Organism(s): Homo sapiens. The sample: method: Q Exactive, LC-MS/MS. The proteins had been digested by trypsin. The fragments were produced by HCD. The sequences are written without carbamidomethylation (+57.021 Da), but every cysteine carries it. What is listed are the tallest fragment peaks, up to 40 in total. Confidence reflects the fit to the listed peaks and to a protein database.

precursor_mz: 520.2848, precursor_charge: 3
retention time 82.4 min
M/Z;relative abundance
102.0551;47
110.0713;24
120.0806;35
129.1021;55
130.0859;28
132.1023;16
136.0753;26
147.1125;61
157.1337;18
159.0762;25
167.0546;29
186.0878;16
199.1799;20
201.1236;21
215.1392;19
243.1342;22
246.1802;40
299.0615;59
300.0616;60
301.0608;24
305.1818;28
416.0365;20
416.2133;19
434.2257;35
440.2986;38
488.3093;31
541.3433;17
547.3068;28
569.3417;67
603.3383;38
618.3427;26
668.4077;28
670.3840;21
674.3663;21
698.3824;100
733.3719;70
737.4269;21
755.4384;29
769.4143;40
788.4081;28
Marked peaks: 102.0551 = immonium E, 129.1021 = y1-H2O, 130.0859 = y1-NH3, 147.1125 = y1, 199.1799 = a2, 201.1236 = y2-NH3, 305.1818 = y3, 416.2133 = y4-H2O, 434.2257 = y4, 440.2986 = int. LRLG, 547.3068 = y5, 618.3427 = y6, 668.4077 = b6, 733.3719 = y7, 737.4269 = b7-H2O, 755.4384 = b7
Putative peptide: LLRLGN[Deamidated]SADALESAK (very high)
PTMs: deamidation on N6; Chemical formula: C66H115N19O24; Mass error: -2.3 ppm; Intensity explained: 41%; Cleavages seen: 8 of 14; Stretches of unproven order: L1-N6, S13-A14